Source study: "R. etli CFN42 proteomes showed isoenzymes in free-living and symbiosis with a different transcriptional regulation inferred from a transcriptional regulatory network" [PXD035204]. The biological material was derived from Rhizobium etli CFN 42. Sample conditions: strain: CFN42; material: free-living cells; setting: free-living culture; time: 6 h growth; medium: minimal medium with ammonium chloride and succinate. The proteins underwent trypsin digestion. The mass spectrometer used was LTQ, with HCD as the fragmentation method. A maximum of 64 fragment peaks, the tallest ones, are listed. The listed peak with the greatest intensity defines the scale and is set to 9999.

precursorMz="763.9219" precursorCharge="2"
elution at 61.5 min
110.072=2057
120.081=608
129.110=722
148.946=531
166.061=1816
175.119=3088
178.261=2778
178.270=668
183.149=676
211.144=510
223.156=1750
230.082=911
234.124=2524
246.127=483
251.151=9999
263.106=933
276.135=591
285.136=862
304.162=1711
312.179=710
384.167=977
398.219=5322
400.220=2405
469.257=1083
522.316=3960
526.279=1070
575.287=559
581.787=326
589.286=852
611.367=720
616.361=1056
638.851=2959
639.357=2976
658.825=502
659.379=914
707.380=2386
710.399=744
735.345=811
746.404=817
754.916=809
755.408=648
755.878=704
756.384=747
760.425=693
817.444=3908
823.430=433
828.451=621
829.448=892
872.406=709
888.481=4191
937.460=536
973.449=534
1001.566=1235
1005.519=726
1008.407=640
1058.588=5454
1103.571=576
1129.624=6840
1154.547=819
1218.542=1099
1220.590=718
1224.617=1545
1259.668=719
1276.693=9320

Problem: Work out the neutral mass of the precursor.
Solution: The expression (m/z − 1.00728) × 2 evaluates to 1525.829 Da.

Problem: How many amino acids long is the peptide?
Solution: 14 amino acid residues.

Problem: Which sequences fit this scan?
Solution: LHFAGLAGTHPIHR
Probability correct: 0.99

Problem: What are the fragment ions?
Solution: b2 = 251.151, y12 = 1276.693, y11 = 1129.624, y10 = 1058.588, b3 = 398.219, y8 = 888.481, y4 = 522.316, y7 = 817.444, y1 = 175.119, b6 = 639.357, y12++ = 638.851, y7-H2O++ = 400.220, y13++ = 707.380, Imm-H = 110.072, a2 = 223.156, y9 = 1001.566, b4 = 469.257, b5 = 526.279, y5 = 659.379, int HF = 285.136, p-H2O++ = 754.916, b7 = 710.399, b10 = 1005.519, a6 = 611.367, y12-NH3 = 1259.668, y2 = 312.179, y6 = 760.425, int PI-CO = 183.149, p-NH3++ = 755.408, Imm-F = 120.081, int FAG = 276.135, int PI = 211.144

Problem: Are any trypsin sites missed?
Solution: None were missed.